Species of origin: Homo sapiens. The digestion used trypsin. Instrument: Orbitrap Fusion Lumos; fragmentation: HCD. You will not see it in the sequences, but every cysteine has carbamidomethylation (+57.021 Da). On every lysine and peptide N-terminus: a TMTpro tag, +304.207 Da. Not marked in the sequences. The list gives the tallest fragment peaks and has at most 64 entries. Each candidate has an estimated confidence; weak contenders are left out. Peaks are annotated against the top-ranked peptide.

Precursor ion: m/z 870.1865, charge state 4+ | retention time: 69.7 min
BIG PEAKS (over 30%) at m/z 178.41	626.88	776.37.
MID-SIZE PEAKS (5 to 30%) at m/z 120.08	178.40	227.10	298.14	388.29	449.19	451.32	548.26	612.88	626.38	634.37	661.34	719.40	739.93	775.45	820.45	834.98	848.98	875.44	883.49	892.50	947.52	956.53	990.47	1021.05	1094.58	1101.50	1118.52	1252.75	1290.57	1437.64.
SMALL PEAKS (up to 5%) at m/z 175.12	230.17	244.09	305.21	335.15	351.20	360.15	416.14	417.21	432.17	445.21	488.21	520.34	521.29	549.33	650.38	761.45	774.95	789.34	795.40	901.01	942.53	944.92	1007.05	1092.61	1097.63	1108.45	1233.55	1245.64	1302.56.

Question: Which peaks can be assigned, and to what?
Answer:
y1	175.12
y2	335.15
y3	449.19
y4	548.26
y5	661.34
y6	776.37
y7	875.44
y8	990.47
y9	1118.52
y10	1233.55
y11	1290.57
y12	1437.64
b2	521.29
b3	634.37
b4	820.45
b5	1252.75
b5 2+	626.88
b7 2+	739.93
b8 2+	775.45
b9 2+	848.98
b10 2+	892.50
b11 2+	956.53
b12 2+	1021.05
b13 2+	1094.58
y3-NH3	432.17
y9-NH3	1101.50
b10-H2O 2+	883.49
b11-H2O 2+	947.52
internal PE	227.10
internal DQ	244.09
internal PEA	298.14
internal GDQD	416.14
internal PEAF	445.21
imm(F)	120.08
tag ion	305.21

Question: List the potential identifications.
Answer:
- SELWKPEAFSQEFGDQDVDLVNCR, probability 99%